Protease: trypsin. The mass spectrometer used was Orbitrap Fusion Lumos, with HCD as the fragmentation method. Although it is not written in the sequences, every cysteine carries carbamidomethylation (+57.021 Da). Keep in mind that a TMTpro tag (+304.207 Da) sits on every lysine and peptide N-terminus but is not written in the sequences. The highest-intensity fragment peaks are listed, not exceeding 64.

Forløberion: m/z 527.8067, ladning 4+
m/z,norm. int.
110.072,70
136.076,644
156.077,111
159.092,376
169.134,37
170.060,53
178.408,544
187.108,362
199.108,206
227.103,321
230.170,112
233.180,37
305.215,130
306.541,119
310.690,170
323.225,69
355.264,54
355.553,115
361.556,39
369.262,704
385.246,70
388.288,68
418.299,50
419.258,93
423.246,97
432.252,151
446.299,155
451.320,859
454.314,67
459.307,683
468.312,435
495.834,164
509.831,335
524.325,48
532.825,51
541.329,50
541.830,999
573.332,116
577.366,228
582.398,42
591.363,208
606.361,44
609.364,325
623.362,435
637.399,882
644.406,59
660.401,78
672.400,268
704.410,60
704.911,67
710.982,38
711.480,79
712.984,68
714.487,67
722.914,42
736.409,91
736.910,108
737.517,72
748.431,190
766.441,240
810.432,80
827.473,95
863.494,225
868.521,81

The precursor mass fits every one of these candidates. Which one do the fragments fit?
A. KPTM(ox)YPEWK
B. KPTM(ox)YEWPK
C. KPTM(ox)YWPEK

Choose A, KPTM(ox)YPEWK.

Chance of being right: 99%
Marked peaks:
y1: 451.32
y2: 637.40
y3: 766.44
y4: 863.49
y4++: 432.25
b1: 737.52
b1++: 369.26
b3++: 468.31
b4++: 541.83
b5++: 623.36
b7++: 736.41
y2-NH3++: 310.69
y3-H2O: 748.43
y4-H2O++: 423.25
b3-H2O++: 459.31
b4-H2O++: 532.83
int. PT: 199.11
int. PE: 227.10
imm. Y: 136.08
imm. W: 159.09
cleaved tag: 305.22
b7++ M+1: 736.91